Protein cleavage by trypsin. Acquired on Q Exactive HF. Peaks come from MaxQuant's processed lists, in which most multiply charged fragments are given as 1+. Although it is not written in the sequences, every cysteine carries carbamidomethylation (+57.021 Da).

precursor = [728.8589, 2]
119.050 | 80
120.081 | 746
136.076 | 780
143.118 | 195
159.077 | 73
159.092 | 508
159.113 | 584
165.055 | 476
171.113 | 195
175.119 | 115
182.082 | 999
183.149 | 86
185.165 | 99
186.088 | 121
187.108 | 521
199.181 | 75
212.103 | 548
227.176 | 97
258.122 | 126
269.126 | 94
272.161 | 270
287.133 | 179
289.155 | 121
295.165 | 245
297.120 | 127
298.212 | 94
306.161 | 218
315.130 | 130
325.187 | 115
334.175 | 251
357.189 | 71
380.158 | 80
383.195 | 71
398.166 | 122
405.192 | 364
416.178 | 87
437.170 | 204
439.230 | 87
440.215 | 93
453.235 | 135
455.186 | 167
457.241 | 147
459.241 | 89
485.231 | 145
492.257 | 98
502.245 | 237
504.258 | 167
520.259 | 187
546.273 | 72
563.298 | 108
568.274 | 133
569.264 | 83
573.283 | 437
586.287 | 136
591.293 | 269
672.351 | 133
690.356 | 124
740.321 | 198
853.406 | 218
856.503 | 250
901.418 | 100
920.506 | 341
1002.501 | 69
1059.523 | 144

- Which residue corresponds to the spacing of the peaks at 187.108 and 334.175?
  Measured gap 147.067 versus residue mass 147.068: a match to phenylalanine (F).

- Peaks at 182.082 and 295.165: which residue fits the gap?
  The gap comes to 113.083. The residue that fits is leucine or isoleucine (L/I), residue mass 113.084.

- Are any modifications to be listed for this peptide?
  No.

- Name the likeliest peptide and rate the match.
  SVFWAVEGQTGLY, probability 99%

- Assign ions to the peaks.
  immonium F at 120.081, immonium Y at 136.076, int(AV-CO) at 143.118, int(TG) at 159.077, immonium W at 159.092, a2+ at 159.113, int(AV) at 171.113, y1+ at 182.082, int(GQ) at 186.088, b2+ at 187.108, int(WA) at 258.122, int(GQT-H2O) at 269.126, int(TGL) at 272.161, int(GQT) at 287.133, y2+ at 295.165, int(EGQ-H2O) at 297.120, int(EGQ) at 315.130, b3+ at 334.175, int(FWA) at 405.192, int(EGQT) at 416.178, y4+ at 453.235, a4+ at 492.257, b4-H2O+ at 502.245, int(VFWA) at 504.258, b4+ at 520.259, a5+ at 563.298, b5-H2O+ at 573.283, b5+ at 591.293, b6-H2O+ at 672.351, b6+ at 690.356

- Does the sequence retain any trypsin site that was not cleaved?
  There are none.

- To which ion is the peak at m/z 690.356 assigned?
  The m/z 690.356 peak is b6+, meaning the first 6 residues (SVFWAV), charge 1+.

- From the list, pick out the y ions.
  y1, y2 and y4.

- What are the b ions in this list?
  b2, b3, b4, b5 and b6.